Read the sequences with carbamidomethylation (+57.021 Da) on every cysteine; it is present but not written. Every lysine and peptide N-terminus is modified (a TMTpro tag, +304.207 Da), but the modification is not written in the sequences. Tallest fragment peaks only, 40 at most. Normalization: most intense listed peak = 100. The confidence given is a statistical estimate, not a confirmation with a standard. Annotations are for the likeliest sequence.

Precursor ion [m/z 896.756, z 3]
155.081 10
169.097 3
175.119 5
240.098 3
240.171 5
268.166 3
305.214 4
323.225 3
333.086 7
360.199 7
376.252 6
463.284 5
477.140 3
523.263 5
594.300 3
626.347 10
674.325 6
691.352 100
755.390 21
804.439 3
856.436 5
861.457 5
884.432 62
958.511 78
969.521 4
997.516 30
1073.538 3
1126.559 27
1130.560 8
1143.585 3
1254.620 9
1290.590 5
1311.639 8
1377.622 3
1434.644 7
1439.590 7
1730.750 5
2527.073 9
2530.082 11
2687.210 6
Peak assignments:
| m/z | ion |
|---|---|
| 175.119 | y1+ |
| 360.199 | y3+ |
| 523.263 | y4+ |
| 594.300 | y5+ |
| 691.352 | y6+ |
| 804.439 | y7+ |
| 861.457 | y8+ |
| 958.511 | y9+ |
| 1073.538 | y10+ |
| 1130.560 | y11+ |
| 1290.590 | y12+ |
| 1377.622 | y13+ |
| 1434.644 | y14+ |
| 376.252 | b1+ |
| 463.284 | b2+ |
| 626.347 | b3+ |
| 755.390 | b4+ |
| 884.432 | b5+ |
| 997.516 | b6+ |
| 1126.559 | b7+ |
| 1254.620 | b8+ |
| 1311.639 | b9+ |
| 1730.750 | b13+ |
| 674.325 | y6-NH3+ |
| 856.436 | a5+ |
| 969.521 | a6+ |
| 155.081 | internal PG |
| 169.097 | internal PA |
| 268.166 | internal PGI |
| 333.086 | internal CGD |
| 305.214 | whole tag |
Shortlist: {"ASYEEIEQGSCGDPGIPAYGQR": "almost certain, 99%"}
Mods: only the fixed ones | Theoretical neutral mass: 2687.2458 Da | Bonds covered: 20 of 21 | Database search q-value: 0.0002 | Source protein: CUB and Sushi multiple domains 2 (Csmd2, A0ABK0LJ80) | Taxon: Rattus norvegicus | Observed mass: 2687.246 Da

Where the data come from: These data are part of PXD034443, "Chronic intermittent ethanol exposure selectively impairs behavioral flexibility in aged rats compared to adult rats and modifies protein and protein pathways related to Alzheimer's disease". The sample material stems from Rattus norvegicus. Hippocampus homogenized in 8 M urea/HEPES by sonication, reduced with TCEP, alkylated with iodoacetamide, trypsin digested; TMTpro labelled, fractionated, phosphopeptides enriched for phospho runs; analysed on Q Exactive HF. The sample: material: hippocampus; time: aged (70 weeks old at start); tmt mix: ethanol gavage and water gavage rats; fraction: 9. Digested with trypsin. These spectra were measured on Q Exactive HF.